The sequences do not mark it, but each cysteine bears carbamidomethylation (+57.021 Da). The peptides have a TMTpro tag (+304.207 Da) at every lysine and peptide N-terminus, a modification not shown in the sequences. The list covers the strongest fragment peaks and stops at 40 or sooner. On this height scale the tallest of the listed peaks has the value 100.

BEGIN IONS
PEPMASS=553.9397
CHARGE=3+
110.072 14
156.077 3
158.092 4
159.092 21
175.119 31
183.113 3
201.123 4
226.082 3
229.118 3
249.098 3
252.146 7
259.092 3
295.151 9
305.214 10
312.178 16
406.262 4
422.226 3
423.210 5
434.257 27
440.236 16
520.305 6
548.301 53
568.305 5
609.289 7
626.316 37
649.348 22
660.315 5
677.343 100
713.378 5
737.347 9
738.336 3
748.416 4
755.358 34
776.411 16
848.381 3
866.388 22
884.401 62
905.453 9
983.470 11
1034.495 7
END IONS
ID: ENEVEEWQHR (confidence 99%)
Modified residues: only the fixed ones | Chemical formula: C65[13C]7H107N19[15N]2O24 | Explained intensity: 95% | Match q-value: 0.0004 | Organism: Python bivittatus
Explained peaks: 110.072 (imm H) | 158.092 (y1-NH3) | 159.092 (imm W) | 175.119 (y1) | 201.123 (EV-CO internal) | 229.118 (EV internal) | 259.092 (EE internal) | 295.151 (y2-NH3) | 305.214 (cleaved tag) | 312.178 (y2) | 406.262 (a1) | 422.226 (y3-H2O) | 423.210 (y3-NH3) | 434.257 (b1) | 440.236 (y3) | 520.305 (a2) | 548.301 (b2) | 609.289 (y4-NH3) | 626.316 (y4) | 649.348 (a3) | 660.315 (b3-NH3) | 677.343 (b3) | 737.347 (y5-H2O) | 738.336 (y5-NH3) | 748.416 (a4) | 755.358 (y5) | 776.411 (b4) | 866.388 (y6-H2O) | 884.401 (y6) | 905.453 (b5) | 983.470 (y7) | 1034.495 (b6)

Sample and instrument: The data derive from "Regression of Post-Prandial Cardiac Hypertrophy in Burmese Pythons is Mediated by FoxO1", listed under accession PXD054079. The analysed material came from Python bivittatus. Conditions of this sample: material: heart ventricle tissue; mixed: pooled feeding timepoints (TMT multiplex). The digestion used trypsin. For these measurements the instrument was Q Exactive HF-X. Note that fragments of known charge are reported as if singly charged.